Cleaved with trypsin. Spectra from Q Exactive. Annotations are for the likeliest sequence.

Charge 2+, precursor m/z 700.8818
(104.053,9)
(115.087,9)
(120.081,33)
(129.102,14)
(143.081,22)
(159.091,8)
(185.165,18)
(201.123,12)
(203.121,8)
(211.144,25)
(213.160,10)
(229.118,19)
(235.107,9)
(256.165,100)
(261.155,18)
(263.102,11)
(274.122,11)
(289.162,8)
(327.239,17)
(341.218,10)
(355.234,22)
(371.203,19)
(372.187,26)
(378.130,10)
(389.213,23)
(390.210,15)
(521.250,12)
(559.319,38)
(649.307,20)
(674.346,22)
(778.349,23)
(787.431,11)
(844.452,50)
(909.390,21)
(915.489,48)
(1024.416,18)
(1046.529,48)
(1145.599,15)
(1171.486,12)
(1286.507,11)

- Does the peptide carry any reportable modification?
  No.

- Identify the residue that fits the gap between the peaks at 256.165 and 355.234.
  With a residue mass of 99.068, valine (V) matches the gap of 99.069.

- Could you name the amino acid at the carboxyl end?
  K (lysine).

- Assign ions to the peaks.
    261.155 y2
  389.213 y3
  559.319 y5
  674.346 y6
  787.431 y7
  844.452 y8
  915.489 y9
  1046.529 y10
  1145.599 y11
  143.081 b2
  256.165 b3
  355.234 b4
  129.102 y1-H2O
  371.203 y3-H2O
  372.187 y3-NH3
  115.087 a2
  327.239 a4
  185.165 int(LV-CO)
  201.123 int(LD-CO)
  213.160 int(LV)
  229.118 int(LD)
  104.053 imm M

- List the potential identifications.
  AALVMAGLDGIQNK, firm

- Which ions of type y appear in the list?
  y2, y3, y5, y6, y7, y8, y9, y10 and y11.

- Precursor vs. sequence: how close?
  m/z calculated: 700.8819. Resulting error: -0.2 ppm.